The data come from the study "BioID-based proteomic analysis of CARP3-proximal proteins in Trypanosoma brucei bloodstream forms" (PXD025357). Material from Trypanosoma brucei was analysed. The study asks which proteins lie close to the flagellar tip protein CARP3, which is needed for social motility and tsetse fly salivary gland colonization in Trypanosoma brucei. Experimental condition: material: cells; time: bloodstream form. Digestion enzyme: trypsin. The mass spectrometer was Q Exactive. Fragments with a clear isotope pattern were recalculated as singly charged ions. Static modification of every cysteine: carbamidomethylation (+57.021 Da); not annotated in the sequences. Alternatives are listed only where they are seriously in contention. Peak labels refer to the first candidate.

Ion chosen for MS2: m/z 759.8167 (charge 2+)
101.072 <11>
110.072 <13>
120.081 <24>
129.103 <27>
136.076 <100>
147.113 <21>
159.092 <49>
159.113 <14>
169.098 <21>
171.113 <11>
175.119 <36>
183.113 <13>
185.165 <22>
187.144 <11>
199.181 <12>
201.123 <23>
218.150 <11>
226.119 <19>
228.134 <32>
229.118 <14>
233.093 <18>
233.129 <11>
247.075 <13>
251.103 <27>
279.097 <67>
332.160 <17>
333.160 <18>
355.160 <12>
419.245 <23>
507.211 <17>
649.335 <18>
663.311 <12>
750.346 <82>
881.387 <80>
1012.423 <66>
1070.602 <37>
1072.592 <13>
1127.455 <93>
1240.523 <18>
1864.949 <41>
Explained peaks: imm(Y) 136.076, y1 175.119, int DI-CO 201.123, int DI 229.118, int DM 247.075, a2 251.103, b2 279.097, y3 419.245, b4 507.211, y5 663.311, y6 750.346, y7 881.387, y8 1012.423, y9 1127.455
ID: YDIDMMSEDMLR, probability 99%
Formula: C62H99N15O23S3
Monoisotopic mass: 1517.6200 Da
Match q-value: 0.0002
From protein: L-threonine 3-dehydrogenase, mitochondrial (Tb06.5F5.290, Q583Q5)
Position in protein: 310-321
Measured neutral mass: 1517.619 Da